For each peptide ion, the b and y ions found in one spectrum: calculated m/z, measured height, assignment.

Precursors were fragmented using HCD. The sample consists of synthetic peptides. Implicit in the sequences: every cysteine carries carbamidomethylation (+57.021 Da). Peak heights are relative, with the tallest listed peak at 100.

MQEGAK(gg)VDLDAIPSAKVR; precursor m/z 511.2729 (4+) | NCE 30
175.119 2 y1
260.106 17 b2
329.206 42 y6 2+
380.176 2 b6 2+
385.748 3 y7 2+
389.149 5 b3
402.282 2 y3
421.266 3 y8 2+
446.170 1 b4
473.319 4 y4
478.780 9 y9 2+
487.224 1 b8 2+
517.208 5 b5
535.322 6 y10 2+
560.352 9 y5
592.835 11 y11 2+
601.280 2 b10 2+
642.370 5 y12 2+
657.404 100 y6
759.345 4 b6
770.488 4 y7
841.525 3 y8
956.552 4 y9
973.441 1 b8

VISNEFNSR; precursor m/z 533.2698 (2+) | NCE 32
175.119 2 y1
213.160 19 b2
262.151 2 y2
300.192 2 b3
376.194 5 y3
523.262 13 y4
652.305 8 y5
766.348 11 y6
853.380 100 y7
966.464 5 y8

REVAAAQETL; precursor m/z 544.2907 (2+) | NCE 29
132.102 26 y1
233.150 69 y2
264.150 3 b5 2+
286.151 1 b2
299.669 31 b6 2+
362.192 7 y3
363.698 21 b7 2+
385.219 7 b3
428.220 31 b8 2+
456.257 16 b4
478.743 23 b9 2+
490.251 3 y4
527.294 61 b5
598.331 73 b6
726.389 89 b7
855.432 100 b8
956.480 17 b9

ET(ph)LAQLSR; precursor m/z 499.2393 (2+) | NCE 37
175.119 20 y1
262.151 27 y2
287.669 1 y5 2+
311.064 3 b2
375.235 42 y3
503.294 61 y4
574.331 100 y5
687.415 21 y6

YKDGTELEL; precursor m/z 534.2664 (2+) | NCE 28
132.102 100 y1
261.145 18 y2
292.166 19 b2
347.656 4 b6 2+
374.229 4 y3
404.198 12 b7 2+
407.193 6 b3
464.214 3 b4
468.719 14 b8 2+
503.271 3 y4
565.262 8 b5
694.304 62 b6
807.388 91 b7
904.462 14 y8
936.431 97 b8

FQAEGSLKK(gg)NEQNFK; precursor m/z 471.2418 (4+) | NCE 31
147.113 20 y1
276.134 46 b2
294.181 17 y2
347.171 12 b3
408.224 25 y3
450.577 6 y10 3+
469.584 4 y11 3+
476.214 2 b4
511.257 6 y7 2+
536.283 31 y4
552.296 2 b9 2+
575.304 27 y8 2+
620.267 2 b6
631.846 20 y9 2+
665.325 15 y5
675.362 46 y10 2+
703.873 100 y11 2+
768.394 22 y12 2+
779.368 17 y6
803.913 5 y13 2+
1021.506 12 y7

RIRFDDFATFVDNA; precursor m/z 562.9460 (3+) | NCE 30
204.098 5 y2
319.125 3 y3
344.698 6 b5 2+
402.212 11 b6 2+
475.746 2 b7 2+
511.264 8 b8 2+
561.788 44 b9 2+
635.322 100 b10 2+
684.857 27 b11 2+
688.389 2 b5
742.370 59 b12 2+
799.392 6 b13 2+
803.416 2 b6

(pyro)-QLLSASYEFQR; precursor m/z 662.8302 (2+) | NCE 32
175.119 15 y1
225.123 4 b2
303.178 10 y2
338.207 23 b3
371.680 1 y5 2+
415.196 2 y6 2+
425.239 21 b4
450.246 27 y3
496.277 3 b5
579.289 32 y4
583.309 3 b6
742.352 41 y5
829.384 100 y6
900.421 47 y7
987.453 46 y8
1100.537 2 y9

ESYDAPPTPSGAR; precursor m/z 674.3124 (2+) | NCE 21
217.082 2 b2
380.145 1 b3
391.711 47 y8 2+
427.230 2 y9 2+
487.262 12 y5
495.172 6 b4
566.209 25 b5
663.262 2 b6
685.363 11 y7
782.416 100 y8
853.453 10 y9
861.362 3 b8
968.480 6 y10
1131.543 1 y11